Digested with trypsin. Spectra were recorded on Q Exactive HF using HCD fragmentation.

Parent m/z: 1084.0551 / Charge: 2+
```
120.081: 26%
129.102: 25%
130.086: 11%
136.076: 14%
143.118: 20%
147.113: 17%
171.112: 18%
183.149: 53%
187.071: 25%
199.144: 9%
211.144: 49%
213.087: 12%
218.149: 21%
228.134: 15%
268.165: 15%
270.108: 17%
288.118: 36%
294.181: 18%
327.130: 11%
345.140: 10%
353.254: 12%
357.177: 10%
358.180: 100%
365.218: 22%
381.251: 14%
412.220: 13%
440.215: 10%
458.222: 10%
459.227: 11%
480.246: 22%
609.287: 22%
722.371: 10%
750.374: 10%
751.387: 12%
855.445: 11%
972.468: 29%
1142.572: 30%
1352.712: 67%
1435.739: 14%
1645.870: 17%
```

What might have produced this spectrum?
{"GIGETPIM(ox)PLGISYIEDFAK": "99%"}

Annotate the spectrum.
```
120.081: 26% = imm F
129.102: 25% = y1-H2O
130.086: 11% = y1-NH3
136.076: 14% = imm Y
143.118: 20% = a2
147.113: 17% = y1
171.112: 18% = b2
183.149: 53% = int PI-CO
187.071: 25% = int GE
199.144: 9% = unknown
211.144: 49% = int PI
213.087: 12% = unknown
218.149: 21% = y2
228.134: 15% = b3
268.165: 15% = int PLG
270.108: 17% = int GET-H2O
288.118: 36% = int GET
294.181: 18% = unknown
327.130: 11% = unknown
345.140: 10% = unknown
353.254: 12% = unknown
357.177: 10% = b4
358.180: 100% = int PIM(ox)
365.218: 22% = y3
381.251: 14% = int PLGI
412.220: 13% = unknown
440.215: 10% = b5-H2O
458.222: 10% = b5
459.227: 11% = int TPIM(ox)
480.246: 22% = y4
609.287: 22% = y5
722.371: 10% = y6
750.374: 10% = y13++
751.387: 12% = unknown
855.445: 11% = y15++
972.468: 29% = y8
1142.572: 30% = y10
1352.712: 67% = y12
1435.739: 14% = y13-CH4SO
1645.870: 17% = unknown
```

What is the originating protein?
Solute carrier organic anion transporter family member 1A1 (Slco1a1, Q9QXZ6), residues 169 to 188 (not unique: other genes encoding it, 2).